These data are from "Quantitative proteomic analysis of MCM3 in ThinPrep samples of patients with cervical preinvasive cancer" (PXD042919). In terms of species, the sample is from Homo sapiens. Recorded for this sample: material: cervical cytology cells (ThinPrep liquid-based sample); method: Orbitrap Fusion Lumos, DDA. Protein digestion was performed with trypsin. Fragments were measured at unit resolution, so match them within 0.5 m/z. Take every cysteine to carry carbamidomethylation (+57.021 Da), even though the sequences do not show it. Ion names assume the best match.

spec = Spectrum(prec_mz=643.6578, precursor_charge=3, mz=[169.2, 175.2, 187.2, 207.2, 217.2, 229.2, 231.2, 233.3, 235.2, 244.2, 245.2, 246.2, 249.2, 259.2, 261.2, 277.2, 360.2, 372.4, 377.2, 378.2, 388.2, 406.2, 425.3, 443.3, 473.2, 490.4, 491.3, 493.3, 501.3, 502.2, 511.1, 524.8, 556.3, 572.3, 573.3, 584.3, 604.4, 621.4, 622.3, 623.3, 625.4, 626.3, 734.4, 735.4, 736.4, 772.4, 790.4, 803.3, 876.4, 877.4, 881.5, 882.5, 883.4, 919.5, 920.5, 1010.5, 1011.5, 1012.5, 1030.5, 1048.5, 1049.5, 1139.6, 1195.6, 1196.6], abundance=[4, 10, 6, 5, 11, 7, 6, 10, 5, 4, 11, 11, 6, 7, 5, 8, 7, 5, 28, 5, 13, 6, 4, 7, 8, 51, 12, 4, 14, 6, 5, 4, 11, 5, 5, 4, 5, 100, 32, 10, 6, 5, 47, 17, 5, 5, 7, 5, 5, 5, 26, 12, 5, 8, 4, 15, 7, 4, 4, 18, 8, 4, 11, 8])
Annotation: 175.2 y(1), 187.2 b(2), 229.2 y(2)-NH3, 246.2 y(2), 360.2 y(3)-NH3, 377.2 y(3), 378.2 y(3) M+1, 425.3 b(4)-H2O, 443.3 b(4), 490.4 y(4), 491.3 y(4) M+1, 524.8 b(9)++, 556.3 b(5), 604.4 y(5)-NH3, 621.4 y(5), 622.3 y(5) M+1, 625.4 b(6)-H2O, 734.4 y(6), 735.4 y(6) M+1, 772.4 b(7)-H2O, 790.4 b(7), 881.5 y(7), 882.5 y(7) M+1, 919.5 b(8), 1010.5 y(8), 1011.5 y(8) M+1, 1030.5 b(9)-H2O, 1048.5 b(9), 1049.5 b(9) M+1, 1139.6 y(9), 1195.6 b(10), 1196.6 b(10) M+1
Putative IDs: {"ADKQLSFEEFIMLMAR": "almost certain, 99%"}
Monoisotopic mass: 1927.9536 Da
Cleavages seen: 12 of 15
Precursor neutral mass: 1927.952 Da